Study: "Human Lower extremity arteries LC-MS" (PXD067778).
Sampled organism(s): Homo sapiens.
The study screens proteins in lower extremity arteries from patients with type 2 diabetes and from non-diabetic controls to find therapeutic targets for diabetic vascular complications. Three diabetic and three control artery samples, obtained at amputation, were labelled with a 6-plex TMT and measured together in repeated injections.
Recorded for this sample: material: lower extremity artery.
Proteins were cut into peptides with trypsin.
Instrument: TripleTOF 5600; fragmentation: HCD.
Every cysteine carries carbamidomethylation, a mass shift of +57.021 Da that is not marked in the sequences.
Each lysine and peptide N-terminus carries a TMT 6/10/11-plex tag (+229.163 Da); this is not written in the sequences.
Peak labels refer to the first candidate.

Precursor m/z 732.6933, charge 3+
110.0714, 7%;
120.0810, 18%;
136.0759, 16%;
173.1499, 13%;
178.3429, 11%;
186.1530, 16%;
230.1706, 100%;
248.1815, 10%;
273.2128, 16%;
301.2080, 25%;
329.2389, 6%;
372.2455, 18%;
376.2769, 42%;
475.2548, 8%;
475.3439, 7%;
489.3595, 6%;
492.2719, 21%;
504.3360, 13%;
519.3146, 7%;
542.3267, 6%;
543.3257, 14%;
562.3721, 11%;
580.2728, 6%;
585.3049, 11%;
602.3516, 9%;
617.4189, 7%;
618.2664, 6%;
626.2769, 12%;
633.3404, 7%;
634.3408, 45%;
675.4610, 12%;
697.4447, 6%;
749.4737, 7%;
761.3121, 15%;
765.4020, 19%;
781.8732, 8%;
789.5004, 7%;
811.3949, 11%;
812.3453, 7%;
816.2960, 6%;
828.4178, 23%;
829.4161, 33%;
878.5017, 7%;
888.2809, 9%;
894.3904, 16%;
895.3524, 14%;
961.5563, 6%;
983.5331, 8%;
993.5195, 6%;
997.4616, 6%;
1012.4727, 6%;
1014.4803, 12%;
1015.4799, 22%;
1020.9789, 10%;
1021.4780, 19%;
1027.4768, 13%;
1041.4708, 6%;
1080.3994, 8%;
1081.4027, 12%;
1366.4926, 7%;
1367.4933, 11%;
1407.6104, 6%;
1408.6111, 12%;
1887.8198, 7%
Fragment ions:
376.28 → y1
475.34 → y2
562.37 → y3
675.46 → y4
983.53 → y8
492.27 → y8++
585.30 → y10++
781.87 → y13++
301.21 → b1
372.25 → b2
519.31 → b3
634.34 → b4
1027.48 → b7
273.21 → a1
120.08 → F immonium
230.17 → cleaved tag
Rank 1: AAFDMFDADGGGDISVK, carrying a sodium ion in place of a proton (+21.982 Da) at an undetermined site
Probability correct: 90%
Other contenders: none close
Species: Homo sapiens
Precursor neutral mass: 2195.058 Da